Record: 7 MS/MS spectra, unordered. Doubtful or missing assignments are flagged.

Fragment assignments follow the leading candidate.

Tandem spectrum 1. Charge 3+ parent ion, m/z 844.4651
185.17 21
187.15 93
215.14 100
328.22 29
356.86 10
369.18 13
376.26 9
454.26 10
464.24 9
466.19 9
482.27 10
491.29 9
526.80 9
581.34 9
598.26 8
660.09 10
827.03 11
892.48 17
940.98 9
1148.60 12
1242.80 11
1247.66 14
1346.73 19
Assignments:
* 187.15 = y3²⁺
* 215.14 = b2
* 328.22 = b3
* 491.29 = int. LTIY
Best candidate: TIILTIYPHEEIEVEETFIIK via the M+1 peak
Match confidence: tentative, 50%

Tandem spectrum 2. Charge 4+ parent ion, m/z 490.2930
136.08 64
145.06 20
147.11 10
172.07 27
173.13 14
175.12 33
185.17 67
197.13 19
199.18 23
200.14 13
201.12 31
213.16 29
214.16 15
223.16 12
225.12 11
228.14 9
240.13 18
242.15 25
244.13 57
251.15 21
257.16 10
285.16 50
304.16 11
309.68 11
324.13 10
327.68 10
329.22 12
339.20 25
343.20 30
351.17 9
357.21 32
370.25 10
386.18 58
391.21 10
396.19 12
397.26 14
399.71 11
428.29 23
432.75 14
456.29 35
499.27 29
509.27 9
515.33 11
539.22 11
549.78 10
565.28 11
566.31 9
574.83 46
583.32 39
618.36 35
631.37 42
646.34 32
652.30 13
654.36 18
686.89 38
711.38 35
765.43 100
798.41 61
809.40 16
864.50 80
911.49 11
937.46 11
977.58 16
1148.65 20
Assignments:
* 175.12 = y1
* 185.17 = a2
* 213.16 = b2
* 244.13 = int. SGV
* 285.16 = int. LGN
* 304.16 = y2
* 329.22 = a4
* 339.20 = b4-H2O
* 357.21 = b4
* 428.29 = a5
* 432.75 = y6²⁺
* 456.29 = b5
* 566.31 = y9-NH3²⁺
* 574.83 = y9²⁺
* 618.36 = y4
* 631.37 = y10²⁺
* 686.89 = y11-NH3²⁺
* 765.43 = y5
* 864.50 = y6
* 977.58 = y7
* 1148.65 = y9
Best candidate: VISGVLQLGNIVFK(cm)KER
Match confidence: tentative, 40%
Other possibilities: VISGVLQLGNIVFKK(cm)ER [doubtful, 35%]
These differ only in where the modification sits.

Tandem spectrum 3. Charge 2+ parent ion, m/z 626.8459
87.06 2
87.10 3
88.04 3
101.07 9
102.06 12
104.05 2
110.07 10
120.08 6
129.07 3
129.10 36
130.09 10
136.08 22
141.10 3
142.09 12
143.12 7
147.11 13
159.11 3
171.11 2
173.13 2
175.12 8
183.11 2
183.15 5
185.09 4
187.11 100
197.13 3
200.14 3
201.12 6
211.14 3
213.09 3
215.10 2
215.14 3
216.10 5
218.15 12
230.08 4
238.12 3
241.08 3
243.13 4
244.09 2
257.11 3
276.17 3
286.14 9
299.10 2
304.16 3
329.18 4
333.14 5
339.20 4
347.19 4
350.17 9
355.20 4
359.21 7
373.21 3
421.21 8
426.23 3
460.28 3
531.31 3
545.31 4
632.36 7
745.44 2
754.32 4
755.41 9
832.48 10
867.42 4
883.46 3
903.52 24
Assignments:
* 102.06 = immonium E
* 129.10 = y1-H2O
* 130.09 = y1-NH3
* 136.08 = immonium Y
* 147.11 = y1
* 200.14 = y2-H2O
* 201.12 = y2-NH3
* 218.15 = y2
* 329.18 = y3-H2O
* 333.14 = b2-NH3
* 347.19 = y3
* 350.17 = b2
* 373.21 = int. ASIT
* 421.21 = b3
* 460.28 = y4
* 531.31 = y5
* 545.31 = y10²⁺
* 632.36 = y6
* 745.44 = y7
* 832.48 = y8
* 903.52 = y9
Best candidate: YK(cm)ASITALEAK
Match confidence: leaning, 75%

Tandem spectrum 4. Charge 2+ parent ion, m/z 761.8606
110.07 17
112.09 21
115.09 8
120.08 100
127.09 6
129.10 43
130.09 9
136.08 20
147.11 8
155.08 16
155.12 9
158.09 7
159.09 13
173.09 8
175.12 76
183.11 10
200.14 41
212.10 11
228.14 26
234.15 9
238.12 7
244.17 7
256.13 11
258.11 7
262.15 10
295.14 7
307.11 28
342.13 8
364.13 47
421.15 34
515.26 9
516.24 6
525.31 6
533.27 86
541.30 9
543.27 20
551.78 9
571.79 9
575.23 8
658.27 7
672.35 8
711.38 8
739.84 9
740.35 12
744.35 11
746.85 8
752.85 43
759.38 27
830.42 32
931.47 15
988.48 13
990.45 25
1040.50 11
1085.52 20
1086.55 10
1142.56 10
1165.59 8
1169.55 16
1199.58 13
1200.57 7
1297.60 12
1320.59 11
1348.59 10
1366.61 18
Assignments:
* 112.09 = immonium R-NH3
* 120.08 = immonium F
* 127.09 = int. GP-CO
* 155.08 = int. GP
* 158.09 = y1-NH3
* 173.09 = int. TA
* 175.12 = y1
* 212.10 = int. GGP
* 238.12 = int. PGT-H2O
* 256.13 = int. PGT
* 262.15 = y2
* 307.11 = b2
* 364.13 = b3
* 421.15 = b4
* 515.26 = y5-H2O
* 516.24 = y5-NH3
* 533.27 = y5
* 543.27 = y11-NH3²⁺
* 551.78 = y11²⁺
* 571.79 = y12-NH3²⁺
* 575.23 = b6
* 658.27 = b7-H2O
* 672.35 = y6-NH3
* 752.85 = precursor-H2O²⁺
* 759.38 = y7-NH3
* 830.42 = y8-NH3
* 931.47 = y9-NH3
* 988.48 = y10-NH3
* 990.45 = b10
* 1142.56 = y12-NH3
* 1199.58 = y13-NH3
* 1348.59 = b14
Best candidate: (fo)-MFGGPGTASRPSSSR
Match confidence: fairly confident, 90%
Share of listed intensity explained: 64% | Bond coverage: 7 of 14 | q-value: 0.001 | Residues whose order the peaks leave open: M1-F2, P5-G6, T7-R10, P11-S13

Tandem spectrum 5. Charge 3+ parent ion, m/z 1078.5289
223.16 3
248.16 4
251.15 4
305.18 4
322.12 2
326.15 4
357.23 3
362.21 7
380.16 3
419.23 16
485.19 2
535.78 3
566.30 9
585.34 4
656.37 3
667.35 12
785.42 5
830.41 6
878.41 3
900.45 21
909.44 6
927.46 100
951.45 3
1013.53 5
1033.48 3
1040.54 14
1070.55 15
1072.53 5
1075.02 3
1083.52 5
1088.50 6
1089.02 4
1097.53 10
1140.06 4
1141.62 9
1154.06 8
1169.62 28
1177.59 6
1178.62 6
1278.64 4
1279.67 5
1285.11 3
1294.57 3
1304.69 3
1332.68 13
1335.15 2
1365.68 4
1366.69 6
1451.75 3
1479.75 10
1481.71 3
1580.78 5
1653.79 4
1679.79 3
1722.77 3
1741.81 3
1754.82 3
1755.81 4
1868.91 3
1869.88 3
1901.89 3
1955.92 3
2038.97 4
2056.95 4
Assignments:
* 248.16 = y2
* 305.18 = y3
* 357.23 = b3
* 362.21 = y4
* 419.23 = y5
* 566.30 = y6
* 585.34 = b5
* 656.37 = b6
* 667.35 = y7
* 785.42 = b7
* 830.41 = y8
* 900.45 = b8
* 909.44 = y9-H2O
* 927.46 = y9
* 1040.54 = y10
* 1072.53 = precursor-H2O³⁺
* 1088.50 = b19-H2O²⁺
* 1097.53 = b19²⁺
* 1154.06 = b20²⁺
* 1481.71 = b13
Best candidate: ISRVEAEDVGVYYC(pam)AN(-nh3)LQELPYTFGGGTK
Match confidence: tentative, 60%
Other possibilities: ISRVEAEDVGVYYC(pam)ANLQ(-nh3)ELPYTFGGGTK [doubtful, 10%]
These differ only in where the modification sits.

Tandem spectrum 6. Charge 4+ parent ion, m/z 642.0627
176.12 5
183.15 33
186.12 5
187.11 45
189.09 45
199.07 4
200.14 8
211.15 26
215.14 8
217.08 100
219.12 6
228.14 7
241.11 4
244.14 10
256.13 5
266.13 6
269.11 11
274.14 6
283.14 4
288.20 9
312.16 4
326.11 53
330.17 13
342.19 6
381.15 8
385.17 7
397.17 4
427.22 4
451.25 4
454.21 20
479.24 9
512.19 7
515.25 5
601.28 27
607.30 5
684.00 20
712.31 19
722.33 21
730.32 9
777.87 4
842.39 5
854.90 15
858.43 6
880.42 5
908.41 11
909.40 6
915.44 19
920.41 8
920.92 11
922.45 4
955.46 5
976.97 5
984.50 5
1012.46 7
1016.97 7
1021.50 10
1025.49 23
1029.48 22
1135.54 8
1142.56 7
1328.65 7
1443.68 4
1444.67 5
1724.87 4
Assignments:
* 183.15 = int. LP-CO
* 186.12 = int. GK
* 187.11 = b2
* 189.09 = int. SE-CO
* 199.07 = int. SE-H2O
* 200.14 = int. LN-CO
* 211.15 = int. LP
* 217.08 = int. SE
* 228.14 = int. LN
* 241.11 = int. MH-CO
* 256.13 = b3-H2O
* 266.13 = int. HQ
* 269.11 = int. MH
* 274.14 = b3
* 312.16 = int. SEL-H2O
* 326.11 = y2
* 330.17 = int. SEL
* 342.19 = int. PIM
* 381.15 = int. HQD
* 385.17 = b4-H2O
* 397.17 = int. MHQ
* 427.22 = int. SELP
* 454.21 = y3
* 479.24 = int. PIMH
* 512.19 = int. MHQD
* 515.25 = y8²⁺
* 601.28 = y4
* 607.30 = int. PIMHQ
* 684.00 = y16³⁺
* 712.31 = y5-H2O
* 722.33 = y11²⁺
* 730.32 = y5
* 777.87 = y12-NH3²⁺
* 854.90 = y13²⁺
* 858.43 = y6
* 915.44 = y7
* 920.41 = y14²⁺
* 976.97 = y15²⁺
* 1012.46 = y8-NH3
* 1016.97 = y16-NH3²⁺
* 1025.49 = y16²⁺
* 1029.48 = y8
* 1142.56 = y9
* 1328.65 = y10
* 1443.68 = y11
* 1444.67 = y11 iso1
Best candidate: SVSELPIMHQDWLNGKEFKC(triox)R
Match confidence: fairly confident, 90%
Share of listed intensity explained: 85% | Bond coverage: 16 of 20 | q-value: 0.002 | Residues whose order the peaks leave open: S1-V2, E4-L5, H9-Q10, C20-R21

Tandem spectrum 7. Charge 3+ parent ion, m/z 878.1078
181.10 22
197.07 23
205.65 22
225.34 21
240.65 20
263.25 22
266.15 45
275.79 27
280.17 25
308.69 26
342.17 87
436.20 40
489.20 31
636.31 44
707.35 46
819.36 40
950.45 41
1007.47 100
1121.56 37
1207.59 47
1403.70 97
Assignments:
* 342.17 = b3
* 436.20 = y3
* 489.20 = b4
* 636.31 = y5
* 707.35 = y6
* 819.36 = b7
* 950.45 = y8
* 1007.47 = y9
* 1207.59 = y11
* 1403.70 = y13
Best candidate: (fo)-DVVM(ox)TQTPLSLPVSLGDQASISC(pam)R
Match confidence: tentative, 40%

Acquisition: Sample origin: Homo sapiens. Conditions of this sample: material: primary hepatic stellate cells; treatment: recombinant His-tagged TSG-6; time: 2 h; extract: anti-His tag co-immunoprecipitation. The protein sample was treated with trypsin for digestion. Acquisition: HCD on Orbitrap Fusion.